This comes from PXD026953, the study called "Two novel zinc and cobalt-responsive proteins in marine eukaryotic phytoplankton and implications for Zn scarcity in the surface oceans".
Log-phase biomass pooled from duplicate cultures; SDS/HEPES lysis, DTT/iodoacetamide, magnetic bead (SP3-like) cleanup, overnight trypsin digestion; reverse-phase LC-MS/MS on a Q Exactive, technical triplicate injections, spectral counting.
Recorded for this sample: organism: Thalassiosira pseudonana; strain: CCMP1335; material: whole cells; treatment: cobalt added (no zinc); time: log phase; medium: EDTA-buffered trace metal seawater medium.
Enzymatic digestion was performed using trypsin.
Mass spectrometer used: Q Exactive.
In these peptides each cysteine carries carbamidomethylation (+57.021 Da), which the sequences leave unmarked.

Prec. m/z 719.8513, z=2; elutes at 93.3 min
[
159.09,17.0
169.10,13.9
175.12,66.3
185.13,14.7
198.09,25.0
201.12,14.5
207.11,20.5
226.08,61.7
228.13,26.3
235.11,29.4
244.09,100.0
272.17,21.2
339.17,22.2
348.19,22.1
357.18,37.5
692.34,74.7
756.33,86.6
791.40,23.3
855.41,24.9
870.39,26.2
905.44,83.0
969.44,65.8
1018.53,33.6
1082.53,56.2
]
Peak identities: y(1) +R 175.12, y(6) 756.33, y(7) +V 855.41, y(8) +N 969.44, y(9) +L 1082.53, b(2) +QD 244.09, b(3) +I 357.18, y(6)-CH4SO 692.34, y(9)-CH4SO 1018.53, b(2)-H2O 226.08, b(3)-H2O 339.17, internal-YA-CO 207.11, internal-LN 228.13, internal-YA 235.11
Putative peptide: QDILNVAEM[+15.9949]YAR (99%)
Theoretical neutral mass: 1437.6922 Da
Error: -2.9 ppm
Intensity explained: 73%
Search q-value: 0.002
Precursor neutral mass: 1437.688 Da
Stretches of unproven order: Q1-D2, A7-A11